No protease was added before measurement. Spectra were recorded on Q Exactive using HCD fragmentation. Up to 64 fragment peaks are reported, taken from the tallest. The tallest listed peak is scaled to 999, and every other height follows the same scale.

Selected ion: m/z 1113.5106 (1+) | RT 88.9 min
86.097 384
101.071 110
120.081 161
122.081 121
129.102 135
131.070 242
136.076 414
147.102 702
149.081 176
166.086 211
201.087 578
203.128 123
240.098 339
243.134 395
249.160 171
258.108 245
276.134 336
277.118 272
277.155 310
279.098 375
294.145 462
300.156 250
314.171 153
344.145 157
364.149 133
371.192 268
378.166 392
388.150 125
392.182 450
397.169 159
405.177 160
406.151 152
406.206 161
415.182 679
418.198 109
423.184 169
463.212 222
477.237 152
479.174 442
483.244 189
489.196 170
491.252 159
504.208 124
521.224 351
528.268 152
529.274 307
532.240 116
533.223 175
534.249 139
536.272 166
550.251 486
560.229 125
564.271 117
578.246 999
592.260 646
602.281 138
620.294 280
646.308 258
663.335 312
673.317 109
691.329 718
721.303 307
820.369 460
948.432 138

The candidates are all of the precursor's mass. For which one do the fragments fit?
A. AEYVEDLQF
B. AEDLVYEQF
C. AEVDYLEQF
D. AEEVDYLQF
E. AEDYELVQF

(C)
How many b and y ions match? 8 for A, 8 for B, 11 for C, 5 for D and 7 for E.

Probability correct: 99%
Peak assignments:
* 86.097 = immonium L/I
* 101.071 = immonium Q
* 120.081 = immonium F
* 136.076 = immonium Y
* 166.086 = y1
* 201.087 = b2
* 276.134 = y2-H2O
* 294.145 = y2
* 300.156 = b3
* 344.145 = int(EVD)
* 371.192 = int(LEQ)
* 378.166 = int(VDY)
* 392.182 = int(DYL)
* 397.169 = b4-H2O
* 405.177 = y3-H2O
* 415.182 = b4
* 423.184 = y3
* 491.252 = int(VDYL)
* 521.224 = int(DYLE)
* 536.272 = y4
* 550.251 = a5
* 560.229 = b5-H2O
* 578.246 = b5
* 663.335 = a6
* 673.317 = b6-H2O
* 691.329 = b6
* 820.369 = b7
* 948.432 = b8